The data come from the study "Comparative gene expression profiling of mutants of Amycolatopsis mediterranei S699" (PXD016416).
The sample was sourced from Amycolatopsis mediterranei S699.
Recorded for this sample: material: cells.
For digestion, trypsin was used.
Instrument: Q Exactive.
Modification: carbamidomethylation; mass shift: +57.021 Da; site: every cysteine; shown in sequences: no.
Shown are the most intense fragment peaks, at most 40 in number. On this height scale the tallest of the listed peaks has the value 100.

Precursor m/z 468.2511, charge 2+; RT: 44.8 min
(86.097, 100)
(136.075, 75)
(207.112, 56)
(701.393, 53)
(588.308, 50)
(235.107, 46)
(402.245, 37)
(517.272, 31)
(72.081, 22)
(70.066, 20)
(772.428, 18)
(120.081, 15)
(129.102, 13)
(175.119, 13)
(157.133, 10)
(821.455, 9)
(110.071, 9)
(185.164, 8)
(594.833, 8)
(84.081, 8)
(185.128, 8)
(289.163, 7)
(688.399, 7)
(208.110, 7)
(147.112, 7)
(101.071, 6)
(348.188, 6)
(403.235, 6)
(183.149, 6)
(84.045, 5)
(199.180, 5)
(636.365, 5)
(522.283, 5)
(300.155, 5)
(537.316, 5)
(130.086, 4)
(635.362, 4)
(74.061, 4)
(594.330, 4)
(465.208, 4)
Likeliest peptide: YALADLGGR (confident)
Precursor mass error: +0.4 ppm; Matched intensity: 72%; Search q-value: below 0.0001; Measured neutral mass: 934.488 Da; Order taken from the database: none
Matched peaks:
  86.10 imm(L/I)
  136.08 imm(Y)
  157.13 int(AL-CO)
  175.12 y1
  185.13 int(AL)
  207.11 a2
  235.11 b2
  289.16 y3
  300.16 int(LAD)
  348.19 b3
  402.25 y4
  517.27 y5
  588.31 y6
  701.39 y7
  772.43 y8